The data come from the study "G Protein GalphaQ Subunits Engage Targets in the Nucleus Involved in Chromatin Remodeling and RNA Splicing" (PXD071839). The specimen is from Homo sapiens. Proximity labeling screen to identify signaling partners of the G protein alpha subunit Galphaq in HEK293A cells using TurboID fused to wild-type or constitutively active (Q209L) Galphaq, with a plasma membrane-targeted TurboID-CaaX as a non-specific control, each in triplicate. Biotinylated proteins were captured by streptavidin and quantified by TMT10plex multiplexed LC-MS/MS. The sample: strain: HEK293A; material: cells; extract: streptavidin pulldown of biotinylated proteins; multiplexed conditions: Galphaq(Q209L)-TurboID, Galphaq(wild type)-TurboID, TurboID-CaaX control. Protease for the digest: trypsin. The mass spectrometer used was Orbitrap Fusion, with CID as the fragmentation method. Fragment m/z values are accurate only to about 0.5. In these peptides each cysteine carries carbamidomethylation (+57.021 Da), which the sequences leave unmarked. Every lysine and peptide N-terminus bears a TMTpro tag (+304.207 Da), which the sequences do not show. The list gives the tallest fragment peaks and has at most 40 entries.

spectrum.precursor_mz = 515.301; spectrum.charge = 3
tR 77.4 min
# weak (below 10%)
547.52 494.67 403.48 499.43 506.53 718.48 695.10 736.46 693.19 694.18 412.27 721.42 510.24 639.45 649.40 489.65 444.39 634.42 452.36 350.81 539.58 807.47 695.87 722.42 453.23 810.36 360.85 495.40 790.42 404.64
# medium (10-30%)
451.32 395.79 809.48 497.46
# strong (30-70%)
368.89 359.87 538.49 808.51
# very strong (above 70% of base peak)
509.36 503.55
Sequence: EISSSPTSK
Reliability: 99%
Formula: C54[13C]14H116N12[15N]4O23; Share of listed intensity explained: 79%; Backbone bonds with an ion: 7 of 8; Protein match: Serine/arginine repetitive matrix protein 2 (SRRM2, Q9UQ35); Organism: Homo sapiens
Ion assignments: y4 2+ = 368.89; b5-H2O 2+ = 395.79; y5 2+ = 412.27; y1 = 451.32; y1 iso1 = 452.36; y7 2+ = 499.43; b7 2+ = 503.55; p-H2O 3+ = 509.36; y2 = 538.49; y2 iso1 = 539.58; b8 2+ or b2 = 547.52; b3 = 634.42; y3 = 639.45; y4-H2O = 718.48; b4 = 721.42; y4 = 736.46; b5 = 808.51; b5 iso1 = 809.48